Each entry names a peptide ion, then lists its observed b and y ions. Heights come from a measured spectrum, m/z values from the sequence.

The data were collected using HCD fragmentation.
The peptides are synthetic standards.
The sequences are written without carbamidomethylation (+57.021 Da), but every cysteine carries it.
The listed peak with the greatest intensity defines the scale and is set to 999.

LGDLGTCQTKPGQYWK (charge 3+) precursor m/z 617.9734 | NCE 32
147.113; 201 y1
171.113; 337 b2
286.140; 956 b3
333.192; 275 y2
389.698; 25 y6++
399.224; 27 b4
453.745; 10 y7++
456.245; 9 b5
496.255; 152 y3
504.269; 11 y8++
557.293; 8 b6
568.298; 23 y9++
624.314; 25 y4
648.314; 251 y10++
681.336; 76 y5
698.838; 201 y11++
727.348; 999 y12++
760.364; 76 b14++
778.388; 971 y6
783.890; 450 y13++
841.404; 264 y14++
869.914; 721 y15++
906.483; 188 y7
1007.531; 200 y8
1135.589; 87 y9
1295.620; 88 y10
1396.668; 16 y11
1453.689; 32 y12

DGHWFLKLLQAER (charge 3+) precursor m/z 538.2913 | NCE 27
173.056; 106 b2
175.119; 192 y1
304.162; 48 y2
308.674; 87 y5++
310.115; 559 b3
365.216; 113 y6++
375.199; 270 y3
429.264; 185 y7++
442.724; 85 b7++
485.806; 116 y8++
496.194; 153 b4
499.266; 510 b8++
503.257; 802 y4
555.808; 256 b9++
559.340; 515 y9++
616.341; 643 y5
619.838; 45 b10++
643.262; 230 b5
652.380; 999 y10++
655.356; 35 b11++
719.878; 96 b12++
720.909; 80 y11++
729.425; 398 y6
756.346; 385 b6
857.520; 73 y7
884.441; 115 b7
997.525; 74 b8

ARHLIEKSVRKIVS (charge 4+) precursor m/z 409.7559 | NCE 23
106.050; 264 y1
183.106; 54 b3++
205.118; 36 y2
228.146; 39 b2
239.648; 113 b4++
296.190; 111 b5++
360.711; 60 b6++
365.204; 402 b3
386.912; 68 y10+++
394.753; 20 y7++
424.606; 317 y11+++
424.759; 25 b7++
440.274; 51 b11+++
458.801; 126 y8++
470.293; 28 y12+++
477.968; 255 b12+++
478.288; 402 b4
510.991; 999 b13+++
523.322; 594 y9++
579.864; 350 y10++
591.373; 33 b5
636.406; 47 y11++
720.415; 39 b6
788.499; 17 y7

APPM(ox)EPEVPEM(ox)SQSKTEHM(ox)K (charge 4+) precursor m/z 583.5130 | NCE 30
147.113; 75 y1
169.097; 52 b2
294.148; 56 y2
431.207; 31 y3
488.887; 719 y12+++
521.910; 41 y13+++
542.228; 226 b5
546.261; 50 y9++
619.779; 86 y10++
639.281; 32 b6
661.297; 44 y5
684.300; 102 y11++
732.827; 999 y12++
768.323; 679 b7
782.361; 58 y13++
867.392; 198 b8

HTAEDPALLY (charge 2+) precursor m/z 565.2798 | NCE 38
182.081; 268 y1
239.114; 233 b2
277.614; 9 b5++
295.165; 202 y2
310.151; 45 b3
326.140; 144 b6++
361.659; 14 b7++
439.194; 126 b4
554.221; 905 b5
651.273; 68 b6
722.310; 999 b7
835.394; 335 b8
948.479; 12 b9